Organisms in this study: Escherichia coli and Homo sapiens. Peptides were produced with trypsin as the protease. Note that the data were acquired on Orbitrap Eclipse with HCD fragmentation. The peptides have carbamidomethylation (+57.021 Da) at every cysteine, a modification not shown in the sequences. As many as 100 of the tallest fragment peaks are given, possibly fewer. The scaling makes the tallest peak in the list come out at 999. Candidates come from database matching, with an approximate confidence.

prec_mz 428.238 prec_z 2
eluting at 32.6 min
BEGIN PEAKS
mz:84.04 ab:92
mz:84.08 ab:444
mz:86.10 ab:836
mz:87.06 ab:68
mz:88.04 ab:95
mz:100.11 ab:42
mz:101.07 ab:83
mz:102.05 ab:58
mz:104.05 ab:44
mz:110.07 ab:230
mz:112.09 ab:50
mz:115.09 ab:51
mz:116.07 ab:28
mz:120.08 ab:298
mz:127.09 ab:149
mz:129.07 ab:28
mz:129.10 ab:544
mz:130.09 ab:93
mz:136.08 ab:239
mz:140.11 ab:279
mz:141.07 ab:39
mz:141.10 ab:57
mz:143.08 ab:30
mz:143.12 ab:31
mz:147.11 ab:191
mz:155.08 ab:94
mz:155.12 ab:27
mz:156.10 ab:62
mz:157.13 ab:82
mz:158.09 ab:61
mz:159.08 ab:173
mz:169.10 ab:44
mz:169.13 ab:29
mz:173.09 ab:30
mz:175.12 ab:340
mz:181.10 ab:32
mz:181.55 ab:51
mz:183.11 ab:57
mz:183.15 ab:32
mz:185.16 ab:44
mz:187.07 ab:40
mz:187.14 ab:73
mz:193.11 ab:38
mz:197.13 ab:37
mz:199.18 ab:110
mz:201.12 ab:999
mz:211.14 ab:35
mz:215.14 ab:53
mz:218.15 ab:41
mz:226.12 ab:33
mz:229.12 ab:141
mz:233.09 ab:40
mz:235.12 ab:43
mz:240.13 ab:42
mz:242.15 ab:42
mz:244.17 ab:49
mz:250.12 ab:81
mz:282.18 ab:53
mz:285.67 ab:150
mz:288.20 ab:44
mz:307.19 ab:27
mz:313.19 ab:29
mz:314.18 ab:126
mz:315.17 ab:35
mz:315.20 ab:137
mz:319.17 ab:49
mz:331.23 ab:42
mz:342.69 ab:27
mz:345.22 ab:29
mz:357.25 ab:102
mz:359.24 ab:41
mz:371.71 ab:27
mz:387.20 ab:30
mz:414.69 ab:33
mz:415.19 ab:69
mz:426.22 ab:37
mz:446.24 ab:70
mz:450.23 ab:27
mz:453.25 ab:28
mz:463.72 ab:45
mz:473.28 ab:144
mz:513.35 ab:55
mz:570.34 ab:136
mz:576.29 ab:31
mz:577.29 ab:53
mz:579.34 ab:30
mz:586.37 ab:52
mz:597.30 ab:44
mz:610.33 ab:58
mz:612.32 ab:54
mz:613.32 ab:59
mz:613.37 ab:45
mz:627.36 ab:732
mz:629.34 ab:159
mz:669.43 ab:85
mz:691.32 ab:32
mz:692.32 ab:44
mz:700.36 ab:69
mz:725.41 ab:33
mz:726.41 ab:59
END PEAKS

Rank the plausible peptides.
DIGPNK(+56.03)R
Estimated probability: 90%

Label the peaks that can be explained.
86.10 = imm L/I; 87.06 = imm N; 88.04 = a1; 112.09 = imm R-17; 158.09 = y1-17; 175.12 = y1; 201.12 = a2; 229.12 = b2; 285.67 = y4(2+); 314.18 = y5(2+); 359.24 = y2; 453.25 = int GPNK(+56.03); 473.28 = y3; 570.34 = y4; 610.33 = y5-17; 627.36 = y5

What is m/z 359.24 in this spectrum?
The identity of the m/z 359.24 peak is y2: the last 2 residues (KR), charge 1+.

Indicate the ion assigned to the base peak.
mz=201.12; ion=a2; description=the first 2 residues (DI), charge 1+, minus CO

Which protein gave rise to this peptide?
Heat shock-related 70 kDa protein 2 (HSPA2, P54652, Homo sapiens), residues 255 to 261.